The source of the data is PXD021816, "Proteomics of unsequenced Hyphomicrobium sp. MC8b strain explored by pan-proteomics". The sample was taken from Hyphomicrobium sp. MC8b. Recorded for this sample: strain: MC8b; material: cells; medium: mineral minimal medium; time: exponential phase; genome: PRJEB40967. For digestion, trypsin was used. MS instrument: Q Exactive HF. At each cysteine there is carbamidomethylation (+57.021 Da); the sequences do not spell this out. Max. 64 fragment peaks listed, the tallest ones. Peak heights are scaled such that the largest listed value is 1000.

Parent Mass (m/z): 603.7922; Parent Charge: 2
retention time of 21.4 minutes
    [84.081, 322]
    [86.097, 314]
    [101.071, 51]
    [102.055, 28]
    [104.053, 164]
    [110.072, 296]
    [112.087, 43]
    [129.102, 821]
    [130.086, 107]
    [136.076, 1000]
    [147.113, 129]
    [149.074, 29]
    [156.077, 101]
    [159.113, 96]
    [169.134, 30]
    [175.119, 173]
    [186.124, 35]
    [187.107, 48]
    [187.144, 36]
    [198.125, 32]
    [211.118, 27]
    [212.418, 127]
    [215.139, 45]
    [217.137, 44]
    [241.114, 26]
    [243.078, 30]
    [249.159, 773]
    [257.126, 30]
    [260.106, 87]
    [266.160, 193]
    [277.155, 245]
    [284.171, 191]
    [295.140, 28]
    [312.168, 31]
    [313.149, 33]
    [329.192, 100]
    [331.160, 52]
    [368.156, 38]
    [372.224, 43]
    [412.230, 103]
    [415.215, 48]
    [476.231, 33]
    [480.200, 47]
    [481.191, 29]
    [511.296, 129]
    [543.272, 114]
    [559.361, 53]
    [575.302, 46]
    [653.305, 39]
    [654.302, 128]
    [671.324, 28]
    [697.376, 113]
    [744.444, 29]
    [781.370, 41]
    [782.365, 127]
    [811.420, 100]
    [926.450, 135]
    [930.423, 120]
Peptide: YLMQQGAMHK
Assignment confidence: very strong
PTMs: none
Formula: C52H83N15O14S2
Theoretical neutral mass: 1205.5685 Da
Precursor mass error: +1.1 ppm
Share of listed intensity explained: 71%
Cleavages seen: 6 of 9
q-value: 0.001
Neutral mass: 1205.570 Da
Order not shown by the fragments: Y1-L2, M3-Q4, G6-A7
Fragment ions: immonium Y at 136.076; y1-18 at 129.102; a2 at 249.159; immonium K-17 at 84.081; immonium L/I at 86.097; immonium H at 110.072; b2 at 277.155; y2-18 at 266.160; y2 at 284.171; immonium M at 104.053; y1 at 147.113; y6-17 at 654.302; y7-17 at 782.365; y8 at 930.423; y5 at 543.272; y1-17 at 130.086; int. MQ at 260.106; immonium Q at 101.071; y3 at 415.215; int. QQ at 257.126; y6 at 671.324